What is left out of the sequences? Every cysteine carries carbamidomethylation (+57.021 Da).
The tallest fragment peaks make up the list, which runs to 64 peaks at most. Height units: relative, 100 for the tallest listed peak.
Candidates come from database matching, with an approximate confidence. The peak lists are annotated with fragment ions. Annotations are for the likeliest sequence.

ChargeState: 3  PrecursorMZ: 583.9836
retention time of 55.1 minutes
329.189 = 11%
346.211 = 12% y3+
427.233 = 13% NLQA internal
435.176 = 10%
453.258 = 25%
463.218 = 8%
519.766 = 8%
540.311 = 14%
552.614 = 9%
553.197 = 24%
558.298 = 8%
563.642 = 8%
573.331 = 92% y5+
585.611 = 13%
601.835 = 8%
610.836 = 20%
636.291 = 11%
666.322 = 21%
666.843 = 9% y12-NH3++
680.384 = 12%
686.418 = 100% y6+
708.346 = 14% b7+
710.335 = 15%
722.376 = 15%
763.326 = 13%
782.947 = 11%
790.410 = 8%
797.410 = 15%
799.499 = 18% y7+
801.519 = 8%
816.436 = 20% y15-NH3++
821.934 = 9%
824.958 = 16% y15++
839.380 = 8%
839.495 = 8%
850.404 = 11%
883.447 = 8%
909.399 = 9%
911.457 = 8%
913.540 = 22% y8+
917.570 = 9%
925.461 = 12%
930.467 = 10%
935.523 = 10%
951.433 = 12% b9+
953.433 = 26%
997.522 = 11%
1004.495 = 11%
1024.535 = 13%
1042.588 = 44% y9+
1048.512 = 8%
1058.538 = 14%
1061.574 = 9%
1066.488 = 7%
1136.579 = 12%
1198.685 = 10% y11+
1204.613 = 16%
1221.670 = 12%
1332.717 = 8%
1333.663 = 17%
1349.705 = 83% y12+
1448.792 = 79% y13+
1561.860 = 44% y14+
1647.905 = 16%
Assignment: TSLVEGVENILNLQAK and a sodium ion in place of a proton (+21.982 Da), position not fixed by the fragments
Conf.: probable
Other candidates: nothing close
From protein: Ferritin (SAMN05444388_109126, A0A1M5S586); Organism: Flavobacterium johnsoniae; Measured neutral mass: 1748.929 Da

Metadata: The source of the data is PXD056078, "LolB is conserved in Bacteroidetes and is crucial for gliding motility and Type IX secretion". The biological material was derived from Flavobacterium johnsoniae. Protease for the digest: trypsin. Data were collected on timsTOF Pro.